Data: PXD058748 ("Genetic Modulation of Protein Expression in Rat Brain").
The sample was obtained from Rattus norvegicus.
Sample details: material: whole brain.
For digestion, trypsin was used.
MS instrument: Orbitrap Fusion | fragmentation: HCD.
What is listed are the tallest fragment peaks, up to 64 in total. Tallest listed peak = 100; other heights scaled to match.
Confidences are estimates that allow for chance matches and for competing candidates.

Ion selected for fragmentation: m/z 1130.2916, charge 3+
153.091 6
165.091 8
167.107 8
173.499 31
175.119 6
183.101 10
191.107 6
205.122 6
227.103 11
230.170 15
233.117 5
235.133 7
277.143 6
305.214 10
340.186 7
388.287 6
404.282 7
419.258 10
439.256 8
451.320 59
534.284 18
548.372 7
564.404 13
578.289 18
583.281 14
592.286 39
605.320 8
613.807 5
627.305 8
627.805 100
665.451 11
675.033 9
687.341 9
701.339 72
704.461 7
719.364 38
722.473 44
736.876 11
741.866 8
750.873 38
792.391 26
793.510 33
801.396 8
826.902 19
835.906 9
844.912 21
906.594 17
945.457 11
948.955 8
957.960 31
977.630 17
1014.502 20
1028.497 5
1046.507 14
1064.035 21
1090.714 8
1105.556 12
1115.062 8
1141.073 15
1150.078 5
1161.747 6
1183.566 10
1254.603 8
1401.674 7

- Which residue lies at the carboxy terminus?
  Residue: lysine (K).

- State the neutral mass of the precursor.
  Taking the proton mass 1.00728 off the m/z and then multiplying by 3 gives 3387.853 Da.

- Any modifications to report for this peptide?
  Yes, it carries a TMTpro tag on the N-terminus and a TMTpro tag on K27.

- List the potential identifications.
  (tmtpro)-NDANPETHAFVTSPEIVTALAIAGTLK(tmtpro)
Est. probability: 99%

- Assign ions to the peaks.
  y1 at 451.320; y2 at 564.404; y3 at 665.451; y4 at 722.473; y5 at 793.510; y6 at 906.594; y7 at 977.630; y8 at 1090.714; y9 at 1161.747; b1 at 419.258; b2 at 534.284; b3 at 605.320; b4 at 719.364; b6 at 945.457; b7 at 1046.507; b8 at 1183.566; b8^2+ at 592.286; b9 at 1254.603; b9^2+ at 627.805; b10 at 1401.674; b10^2+ at 701.339; b11^2+ at 750.873; b12^2+ at 801.396; b13^2+ at 844.912; b15^2+ at 957.960; b16^2+ at 1014.502; b17^2+ at 1064.035; b19^2+ at 1150.078; y4-H2O at 704.461; b7-H2O at 1028.497; b8-H2O^2+ at 583.281; b11-H2O^2+ at 741.866; b12-H2O^2+ at 792.391; b13-H2O^2+ at 835.906; b15-H2O^2+ at 948.955; b18-H2O^2+ at 1105.556; b19-H2O^2+ at 1141.073; PE internal at 227.103; PEI internal at 340.186; PEIV internal at 439.256; tag ion at 305.214

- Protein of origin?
  Aconitate hydratase, mitochondrial (Aco2, Q9ER34), residues 480 to 506.

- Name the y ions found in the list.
  y1, y2, y3, y4, y5, y6, y7, y8 and y9.

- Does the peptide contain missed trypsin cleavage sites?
  No, none.